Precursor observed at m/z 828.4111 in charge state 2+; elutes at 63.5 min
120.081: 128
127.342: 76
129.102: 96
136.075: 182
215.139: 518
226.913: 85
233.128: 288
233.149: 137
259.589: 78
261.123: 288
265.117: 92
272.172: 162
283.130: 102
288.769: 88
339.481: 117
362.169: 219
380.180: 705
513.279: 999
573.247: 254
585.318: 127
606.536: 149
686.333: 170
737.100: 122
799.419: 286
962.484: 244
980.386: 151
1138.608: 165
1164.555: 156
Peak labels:
380.180  y3
799.419  b7
573.247  b5
962.484  b8
362.169  y3-H2O
136.075  imm. Y
686.333  b6
283.130  y2
265.117  y2-H2O
Proposed peptide: DDDKVLIYSVQPYT
ID confidence: good
Not ruled out: none
Formula: C75H114N16O26
Monoisotopic mass: 1654.8090 Da
Precursor mass error: -0.8 ppm
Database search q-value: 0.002
Source protein: Signal transducer and activator of transcription 2 (STAT2, P52630)
Location: 619-632
Species: Homo sapiens
Stretches of unproven order: D1-V5, S9-Q11, Y13-T14

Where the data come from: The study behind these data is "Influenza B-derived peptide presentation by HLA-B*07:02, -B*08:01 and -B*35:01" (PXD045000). Sample from Homo sapiens. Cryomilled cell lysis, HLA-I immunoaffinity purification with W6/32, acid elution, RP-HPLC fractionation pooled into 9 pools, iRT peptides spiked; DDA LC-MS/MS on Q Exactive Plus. The peptides under study were measured in the absence of a protease digestion step.